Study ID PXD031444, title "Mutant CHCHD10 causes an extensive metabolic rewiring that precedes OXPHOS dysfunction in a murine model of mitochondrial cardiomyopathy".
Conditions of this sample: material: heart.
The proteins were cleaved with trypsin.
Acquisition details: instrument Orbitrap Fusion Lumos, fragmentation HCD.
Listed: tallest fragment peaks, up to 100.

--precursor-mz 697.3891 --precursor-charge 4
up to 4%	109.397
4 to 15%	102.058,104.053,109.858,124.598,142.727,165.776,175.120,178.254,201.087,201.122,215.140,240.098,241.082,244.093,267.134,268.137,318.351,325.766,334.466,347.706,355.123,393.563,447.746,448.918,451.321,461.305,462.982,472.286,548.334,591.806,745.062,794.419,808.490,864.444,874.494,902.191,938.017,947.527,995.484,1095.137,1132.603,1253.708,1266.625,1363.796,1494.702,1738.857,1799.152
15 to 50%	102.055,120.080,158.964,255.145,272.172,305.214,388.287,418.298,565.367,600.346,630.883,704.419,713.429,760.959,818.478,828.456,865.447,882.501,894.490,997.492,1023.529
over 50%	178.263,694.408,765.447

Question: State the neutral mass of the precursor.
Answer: Taking the proton mass 1.00728 off the m/z and then multiplying by 4 gives 2785.527 Da.

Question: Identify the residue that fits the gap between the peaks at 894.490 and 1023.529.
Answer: The gap equals 129.039 and corresponds to glutamate (E), which has a residue mass of 129.043.

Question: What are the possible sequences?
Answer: [TMTpro]-LFEAEEQDLFK[TMTpro]DIQSLPR
Chance of being right: 0.99

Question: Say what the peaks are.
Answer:
694.408: b3
765.447: b4
704.419: y9(2+)
894.490: b5
760.959: y10(2+)
565.367: b2
600.346: y5
418.298: b1
818.478: y11(2+)
102.055: imm. E
713.429: y6
272.172: y2
1023.529: b6
828.456: y7
630.883: y8(2+)
120.080: imm. F
882.501: y12(2+)
255.145: y2-NH3
305.214: intact tag
808.490: internal DLFK[TMTpro]
548.334: internal K[TMTpro]D
472.286: y4
1266.625: b8
201.087: internal EA
201.122: internal SL
938.017: y13-H2O(2+)
244.093: internal QD
175.120: y1

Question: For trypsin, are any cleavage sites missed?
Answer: 1 missed, following K11.

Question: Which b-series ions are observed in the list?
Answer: b1, b2, b3, b4, b5, b6 and b8.